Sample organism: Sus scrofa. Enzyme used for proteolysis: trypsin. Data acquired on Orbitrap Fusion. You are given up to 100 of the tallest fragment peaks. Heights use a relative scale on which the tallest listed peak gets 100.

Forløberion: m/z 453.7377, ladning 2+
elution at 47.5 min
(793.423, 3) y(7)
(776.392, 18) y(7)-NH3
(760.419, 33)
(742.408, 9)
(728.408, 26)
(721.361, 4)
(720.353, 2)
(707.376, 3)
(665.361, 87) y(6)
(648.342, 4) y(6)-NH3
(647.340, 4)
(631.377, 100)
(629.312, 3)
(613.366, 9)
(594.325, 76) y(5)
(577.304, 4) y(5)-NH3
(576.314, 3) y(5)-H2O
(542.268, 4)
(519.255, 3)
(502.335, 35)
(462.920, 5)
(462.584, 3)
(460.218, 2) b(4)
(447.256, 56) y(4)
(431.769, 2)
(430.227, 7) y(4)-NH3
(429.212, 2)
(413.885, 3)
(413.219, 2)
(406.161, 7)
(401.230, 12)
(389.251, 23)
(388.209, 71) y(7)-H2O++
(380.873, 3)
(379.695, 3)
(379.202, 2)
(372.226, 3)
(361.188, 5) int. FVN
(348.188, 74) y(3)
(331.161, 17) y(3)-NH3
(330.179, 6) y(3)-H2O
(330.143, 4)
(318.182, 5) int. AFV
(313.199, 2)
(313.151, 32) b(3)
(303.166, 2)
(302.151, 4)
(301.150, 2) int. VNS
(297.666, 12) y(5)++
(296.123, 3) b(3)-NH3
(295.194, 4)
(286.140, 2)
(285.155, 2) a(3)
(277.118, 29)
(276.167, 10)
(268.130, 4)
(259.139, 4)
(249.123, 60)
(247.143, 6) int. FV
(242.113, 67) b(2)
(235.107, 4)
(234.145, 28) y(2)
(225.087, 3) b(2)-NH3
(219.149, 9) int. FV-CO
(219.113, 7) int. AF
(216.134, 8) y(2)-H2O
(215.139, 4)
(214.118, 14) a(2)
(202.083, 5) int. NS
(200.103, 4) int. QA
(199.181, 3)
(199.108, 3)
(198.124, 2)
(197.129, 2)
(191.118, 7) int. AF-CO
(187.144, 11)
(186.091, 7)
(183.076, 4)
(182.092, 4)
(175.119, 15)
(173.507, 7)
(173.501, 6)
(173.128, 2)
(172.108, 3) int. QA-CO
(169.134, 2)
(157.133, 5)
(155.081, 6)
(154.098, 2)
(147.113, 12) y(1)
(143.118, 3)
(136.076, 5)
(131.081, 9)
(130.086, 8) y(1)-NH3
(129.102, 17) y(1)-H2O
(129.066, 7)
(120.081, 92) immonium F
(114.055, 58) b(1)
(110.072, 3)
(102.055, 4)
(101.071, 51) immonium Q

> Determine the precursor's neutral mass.
The calculation (m/z − 1.00728) × 2 returns 905.461 Da.

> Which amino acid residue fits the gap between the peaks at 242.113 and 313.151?
The two peaks differ by 71.038; this matches alanine (A), residue mass 71.037.

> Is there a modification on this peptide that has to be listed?
Yes, report acetylation on the N-terminus.

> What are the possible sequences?
* (+42.01)-AQAFVNSK - almost certain

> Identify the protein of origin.
Glutaredoxin-1 (GLRX, P12309), residues 2 to 9 (not unique: other genes encoding it, 8).

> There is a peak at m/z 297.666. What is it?
Ion y(5)++ is the peak at m/z 297.666: the last 5 residues (FVNSK), charge 2+.